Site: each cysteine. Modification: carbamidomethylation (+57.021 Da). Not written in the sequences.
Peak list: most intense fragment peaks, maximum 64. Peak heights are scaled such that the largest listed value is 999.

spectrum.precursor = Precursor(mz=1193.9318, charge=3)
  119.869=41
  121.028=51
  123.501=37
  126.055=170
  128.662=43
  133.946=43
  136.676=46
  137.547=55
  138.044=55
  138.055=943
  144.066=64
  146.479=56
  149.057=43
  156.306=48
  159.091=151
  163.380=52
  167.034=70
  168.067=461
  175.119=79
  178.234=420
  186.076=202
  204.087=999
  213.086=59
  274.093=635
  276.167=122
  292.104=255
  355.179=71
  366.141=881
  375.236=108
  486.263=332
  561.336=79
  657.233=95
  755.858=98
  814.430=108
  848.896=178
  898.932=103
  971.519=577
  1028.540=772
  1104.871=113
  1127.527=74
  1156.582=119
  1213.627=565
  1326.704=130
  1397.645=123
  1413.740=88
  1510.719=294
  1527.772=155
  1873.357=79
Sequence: YSIGGLSPNSEYEIWVSAVNSIGQGPPSESVVTR
ID confidence: 0.90
Not ruled out: none close
PTMs: none
Molecular formula: C158H243N41O54
Monoisotopic mass: 3578.7529 Da
Mass error: +5.8 ppm
Protein match: Receptor-type tyrosine-protein phosphatase S (Ptprs, B0V2N1)
Residues: 374-407
Neutral mass: 3578.774 Da
Ions assigned: {"Imm-W": 159.091, "y1": 175.119, "y2": 276.167, "y3": 375.236, "y9++": 486.263, "y5": 561.336, "y9": 971.519, "y10": 1028.540, "y11": 1156.582, "y12": 1213.627, "y13": 1326.704, "b13": 1397.645, "y14": 1413.740, "b14": 1510.719, "y15": 1527.772}

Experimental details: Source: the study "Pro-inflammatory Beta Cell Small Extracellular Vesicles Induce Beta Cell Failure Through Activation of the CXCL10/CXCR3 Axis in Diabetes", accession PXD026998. The sample is from Mus musculus. Recorded for this sample: strain: MIN6; material: small extracellular vesicles from beta cells; treatment: pro-inflammatory cytokines. Proteolysis: trypsin. Acquisition: HCD on Orbitrap Fusion Lumos.